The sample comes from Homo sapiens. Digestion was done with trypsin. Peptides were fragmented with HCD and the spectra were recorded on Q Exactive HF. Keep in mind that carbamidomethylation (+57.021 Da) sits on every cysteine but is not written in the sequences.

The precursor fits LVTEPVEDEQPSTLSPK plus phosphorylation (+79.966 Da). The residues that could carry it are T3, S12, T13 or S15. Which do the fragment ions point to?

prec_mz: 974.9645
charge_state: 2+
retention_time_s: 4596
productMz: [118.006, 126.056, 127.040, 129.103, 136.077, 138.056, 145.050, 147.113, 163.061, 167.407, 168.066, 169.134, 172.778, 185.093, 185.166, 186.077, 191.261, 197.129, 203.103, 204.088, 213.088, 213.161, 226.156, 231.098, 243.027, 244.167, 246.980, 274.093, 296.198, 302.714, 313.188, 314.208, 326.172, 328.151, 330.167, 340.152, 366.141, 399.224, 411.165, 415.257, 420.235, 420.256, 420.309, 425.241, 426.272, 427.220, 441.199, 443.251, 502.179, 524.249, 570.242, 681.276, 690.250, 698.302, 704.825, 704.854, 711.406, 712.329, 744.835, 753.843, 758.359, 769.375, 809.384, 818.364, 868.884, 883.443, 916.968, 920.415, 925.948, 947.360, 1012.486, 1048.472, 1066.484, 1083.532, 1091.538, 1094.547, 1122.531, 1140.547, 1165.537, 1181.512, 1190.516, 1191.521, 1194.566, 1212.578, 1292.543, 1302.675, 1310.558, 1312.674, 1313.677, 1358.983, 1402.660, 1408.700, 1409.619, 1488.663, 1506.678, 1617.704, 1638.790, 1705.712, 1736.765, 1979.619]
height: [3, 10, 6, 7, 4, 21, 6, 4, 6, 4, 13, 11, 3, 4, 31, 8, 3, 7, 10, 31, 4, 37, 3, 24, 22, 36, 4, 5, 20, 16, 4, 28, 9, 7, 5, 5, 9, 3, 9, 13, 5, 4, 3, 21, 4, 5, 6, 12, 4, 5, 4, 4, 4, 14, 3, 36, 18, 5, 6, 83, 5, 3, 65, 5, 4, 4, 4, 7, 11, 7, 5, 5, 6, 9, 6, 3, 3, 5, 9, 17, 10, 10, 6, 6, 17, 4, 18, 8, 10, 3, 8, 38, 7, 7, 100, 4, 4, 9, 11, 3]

Localized to S15: LVTEPVEDEQPSTLS[Phospho]PK. On the basis of y3 at 411.165 and y4 at 524.249, the site that fits is S15, not T13. The ion evidence from y3 at 411.165 and y4 at 524.249 matches a modified S15 and not a modification on S12. Ion evidence (y13++ at 753.843, y7 at 809.384 and y13 at 1506.678) fits S15, not T3.

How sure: 99%
Assigned peaks: y1-H2O (129.103), y1 (147.113), internal PV-CO (169.134), internal PS (185.093), a2 (185.166), internal PV (197.129), internal TE-CO (203.103), internal TE-H2O (213.088), b2 (213.161), y2-H2O (226.156), internal TE (231.098), y2 (244.167), b3-H2O (296.198), y3-H3PO4 (313.188), b3 (314.208), internal EPV (326.172), internal TEP (328.151), internal VTE (330.167), internal PSTL (399.224), y3 (411.165), a4 (415.257), y8-H3PO4++ (420.235), b4-H2O (425.241), y4-H3PO4 (426.272), internal VTEP (427.220), internal PVED (441.199), b4 (443.251), internal EDEQ (502.179), y4 (524.249), internal PVEDE (570.242), internal PVEDEQ (698.302), y13-H3PO4++ (704.854), y7-H3PO4 (711.406), y6 (712.329), y13-H2O++ (744.835), y13++ (753.843), y14-H3PO4++ (769.375), y7 (809.384), y14++ (818.364), y15++ (868.884), b8 (883.443), y8-NH3 (920.415), b9 (1012.486), y9-H2O (1048.472), y9 (1066.484), y10-H3PO4 (1083.532), b10-H2O (1122.531), b10 (1140.547), y10 (1181.512), y11-H3PO4 (1212.578), y11-H2O (1292.543), y11 (1310.558), y13-H3PO4 (1408.700), y12 (1409.619), y13-H2O (1488.663), y13 (1506.678), y14-H2O (1617.704), y15-H3PO4 (1638.790), y15 (1736.765)